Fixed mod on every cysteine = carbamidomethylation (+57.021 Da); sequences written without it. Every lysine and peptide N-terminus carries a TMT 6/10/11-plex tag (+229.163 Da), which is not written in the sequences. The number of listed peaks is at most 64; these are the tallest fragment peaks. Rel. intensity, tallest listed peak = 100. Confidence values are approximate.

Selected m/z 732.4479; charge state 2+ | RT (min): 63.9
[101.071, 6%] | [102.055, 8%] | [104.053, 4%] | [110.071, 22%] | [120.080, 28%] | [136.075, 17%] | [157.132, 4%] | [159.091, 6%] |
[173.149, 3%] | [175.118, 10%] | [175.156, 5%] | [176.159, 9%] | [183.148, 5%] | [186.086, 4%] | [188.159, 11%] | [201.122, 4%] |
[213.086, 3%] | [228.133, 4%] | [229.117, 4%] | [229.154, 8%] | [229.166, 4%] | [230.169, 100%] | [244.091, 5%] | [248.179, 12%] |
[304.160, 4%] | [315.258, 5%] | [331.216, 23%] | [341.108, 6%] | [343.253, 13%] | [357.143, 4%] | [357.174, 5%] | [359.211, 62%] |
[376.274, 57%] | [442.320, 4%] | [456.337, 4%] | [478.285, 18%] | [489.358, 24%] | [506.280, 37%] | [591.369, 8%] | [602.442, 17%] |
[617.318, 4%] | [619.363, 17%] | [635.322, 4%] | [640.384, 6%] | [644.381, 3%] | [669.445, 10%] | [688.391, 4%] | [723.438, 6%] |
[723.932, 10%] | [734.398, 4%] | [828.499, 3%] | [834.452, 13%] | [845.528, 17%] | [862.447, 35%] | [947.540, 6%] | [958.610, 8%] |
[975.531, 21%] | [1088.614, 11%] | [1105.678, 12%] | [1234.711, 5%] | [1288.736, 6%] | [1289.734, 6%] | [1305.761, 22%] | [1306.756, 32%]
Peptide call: EFLNELLK (confidence 0.99)
Molecular formula: C63[13C]8H116N12[15N]2O18
Matched intensity: 66%
Bond coverage: 6 of 7
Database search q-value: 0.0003
Order not fixed by the main ion series: N4-E5
Labelled peaks:
- 102.055: imm(E)
- 120.080: imm(F)
- 228.133: internal LN
- 230.169: whole tag
- 244.091: internal NE
- 331.216: a1
- 357.174: internal LNE
- 359.211: b1
- 376.274: y1
- 478.285: a2
- 489.358: y2
- 506.280: b2
- 591.369: a3
- 602.442: y3
- 619.363: b3
- 723.438: parent-H2O(2+)
- 723.932: parent-NH3(2+)
- 828.499: y5-NH3
- 834.452: a5
- 845.528: y5
- 862.447: b5
- 947.540: a6
- 958.610: y6
- 975.531: b6
- 1088.614: b7
- 1105.678: y7

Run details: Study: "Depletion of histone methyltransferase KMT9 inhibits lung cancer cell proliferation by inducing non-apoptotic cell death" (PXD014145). In terms of species, the sample is from Homo sapiens. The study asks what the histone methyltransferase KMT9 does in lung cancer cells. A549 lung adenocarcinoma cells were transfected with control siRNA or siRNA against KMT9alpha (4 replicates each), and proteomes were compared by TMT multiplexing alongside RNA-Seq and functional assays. Recorded for this sample: strain: A549; material: cells; time: 3 days after transfection; medium: DMEM with 10% fetal calf serum; mixed conditions: siControl and siKMT9alpha knock-down, 4 replicates each. Protease for the digest: trypsin. Instrument: Q Exactive; fragmentation: HCD.